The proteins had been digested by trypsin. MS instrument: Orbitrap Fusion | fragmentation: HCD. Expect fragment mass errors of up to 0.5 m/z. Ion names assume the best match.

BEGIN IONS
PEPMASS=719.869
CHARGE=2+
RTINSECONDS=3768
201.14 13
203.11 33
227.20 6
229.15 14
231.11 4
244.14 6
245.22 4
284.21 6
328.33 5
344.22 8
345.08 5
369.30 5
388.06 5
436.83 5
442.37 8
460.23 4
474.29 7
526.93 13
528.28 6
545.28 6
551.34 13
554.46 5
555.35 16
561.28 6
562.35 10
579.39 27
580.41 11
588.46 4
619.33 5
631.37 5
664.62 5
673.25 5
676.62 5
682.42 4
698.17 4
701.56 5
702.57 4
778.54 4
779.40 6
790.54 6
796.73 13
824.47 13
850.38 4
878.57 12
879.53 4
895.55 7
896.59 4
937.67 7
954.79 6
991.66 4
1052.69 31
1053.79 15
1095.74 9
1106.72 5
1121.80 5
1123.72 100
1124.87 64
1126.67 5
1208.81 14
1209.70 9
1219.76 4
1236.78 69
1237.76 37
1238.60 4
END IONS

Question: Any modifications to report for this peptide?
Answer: No modifications to list.

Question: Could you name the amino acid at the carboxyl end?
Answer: A = alanine.

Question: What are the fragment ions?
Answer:
203.11: y2
229.15: b2
328.33: b3
442.37: b4
579.39: b5
676.62: b6
790.54: b7
937.67: b8
1052.69: b9
526.93: b9++
1123.72: b10
1236.78: b11
369.30: y4-H2O
631.37: y6-H2O
561.28: b5-H2O
562.35: b5-NH3
1106.72: b10-NH3
1219.76: b11-NH3
201.14: a2
551.34: a5
1095.74: a10
1208.81: a11
580.41: b5 iso1
1053.79: b9 iso1
1124.87: b10 iso1
1237.76: b11 iso1

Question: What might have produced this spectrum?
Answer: DLVNHPNFDAIIA
Confidence: near certain

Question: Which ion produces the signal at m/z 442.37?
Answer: Identity of m/z 442.37: b4 - the first 4 residues (DLVN), charge 1+.